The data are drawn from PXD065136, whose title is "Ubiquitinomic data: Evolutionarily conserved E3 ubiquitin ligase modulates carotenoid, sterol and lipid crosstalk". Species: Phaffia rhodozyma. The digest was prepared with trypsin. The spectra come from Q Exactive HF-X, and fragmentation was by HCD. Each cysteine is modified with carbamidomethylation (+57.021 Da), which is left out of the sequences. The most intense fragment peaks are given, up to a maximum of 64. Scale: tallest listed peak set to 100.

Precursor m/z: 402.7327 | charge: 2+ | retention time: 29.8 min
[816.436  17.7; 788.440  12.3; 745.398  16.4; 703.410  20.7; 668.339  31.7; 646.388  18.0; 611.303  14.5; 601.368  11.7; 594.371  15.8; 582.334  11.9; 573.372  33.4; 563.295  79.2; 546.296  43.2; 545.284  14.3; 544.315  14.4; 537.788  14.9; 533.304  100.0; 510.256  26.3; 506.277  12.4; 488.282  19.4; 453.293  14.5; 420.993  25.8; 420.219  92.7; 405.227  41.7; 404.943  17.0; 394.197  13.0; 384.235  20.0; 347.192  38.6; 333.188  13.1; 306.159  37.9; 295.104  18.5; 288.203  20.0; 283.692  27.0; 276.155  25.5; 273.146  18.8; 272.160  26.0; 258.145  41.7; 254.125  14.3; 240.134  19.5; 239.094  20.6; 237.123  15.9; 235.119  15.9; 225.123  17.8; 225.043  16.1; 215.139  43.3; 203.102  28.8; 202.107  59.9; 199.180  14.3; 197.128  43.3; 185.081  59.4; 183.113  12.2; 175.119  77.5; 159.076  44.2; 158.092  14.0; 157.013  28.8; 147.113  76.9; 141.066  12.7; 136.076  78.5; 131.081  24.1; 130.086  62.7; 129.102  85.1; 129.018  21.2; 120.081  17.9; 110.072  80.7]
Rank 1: TGLLSTGR, high, 99%
Calculated monoisotopic mass: 803.4501 Da
Explained intensity: 22%
Bonds covered: 6 of 7
From protein: Guanine nucleotide-binding protein-like 1 (A0A0F7SUY2)
Stretches of unproven order: T6-G7
Ions assigned: 533.304 -> y5, 420.219 -> y4, 175.119 -> y1, 159.076 -> b2, 272.160 -> b3, 131.081 -> a2, 703.410 -> y7, 646.388 -> y6, 158.092 -> y1-NH3, 333.188 -> y3, 141.066 -> b2-H2O